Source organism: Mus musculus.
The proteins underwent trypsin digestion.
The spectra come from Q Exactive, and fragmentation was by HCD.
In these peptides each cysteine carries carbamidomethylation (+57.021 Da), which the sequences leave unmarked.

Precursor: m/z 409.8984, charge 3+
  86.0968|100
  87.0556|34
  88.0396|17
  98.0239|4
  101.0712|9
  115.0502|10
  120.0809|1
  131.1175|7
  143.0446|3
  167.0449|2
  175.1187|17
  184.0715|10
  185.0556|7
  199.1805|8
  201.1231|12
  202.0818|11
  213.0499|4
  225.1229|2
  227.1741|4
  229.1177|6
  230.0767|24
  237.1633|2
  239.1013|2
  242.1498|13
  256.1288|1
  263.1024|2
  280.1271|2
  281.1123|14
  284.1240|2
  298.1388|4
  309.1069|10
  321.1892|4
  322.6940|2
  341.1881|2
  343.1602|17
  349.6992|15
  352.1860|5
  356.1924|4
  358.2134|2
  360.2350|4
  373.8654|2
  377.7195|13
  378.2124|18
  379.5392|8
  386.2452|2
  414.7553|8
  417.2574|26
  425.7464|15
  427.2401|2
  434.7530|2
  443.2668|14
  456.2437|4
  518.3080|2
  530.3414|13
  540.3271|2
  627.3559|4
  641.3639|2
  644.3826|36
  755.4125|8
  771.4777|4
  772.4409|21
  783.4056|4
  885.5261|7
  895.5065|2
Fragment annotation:
86.0968  imm L/I
87.0556  a(1)
88.0396  imm D
101.0712  imm Q
175.1187  y(1)
199.1805  int(IL-CO)
201.1231  int(DI-CO)
202.0818  a(2)
213.0499  b(2)-NH3
227.1741  int(IL)
229.1177  int(DI)
230.0767  b(2)
242.1498  int(LQ)
322.6940  y(4)++
343.1602  b(3)
356.1924  int(LQN)
378.2124  y(5)-NH3++
417.2574  y(2)
434.7530  y(6)-NH3++
443.2668  y(6)++
456.2437  b(4)
530.3414  y(3)
627.3559  y(4)-NH3
644.3826  y(4)
755.4125  y(5)-NH3
772.4409  y(5)
885.5261  y(6)
Plausible peptides: {"NDILQNLK(+114.04)R": "99%"}
Calculated monoisotopic mass: 1226.6731 Da | Error: +0.2 ppm | Bonds covered: 7 of 8 | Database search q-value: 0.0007 | From protein: Zinc finger SWIM domain-containing protein 8 (Zswim8, Q3UHH1) | Cleavage: one end was not made by the enzyme | Order not fixed by the main ion series: N1-D2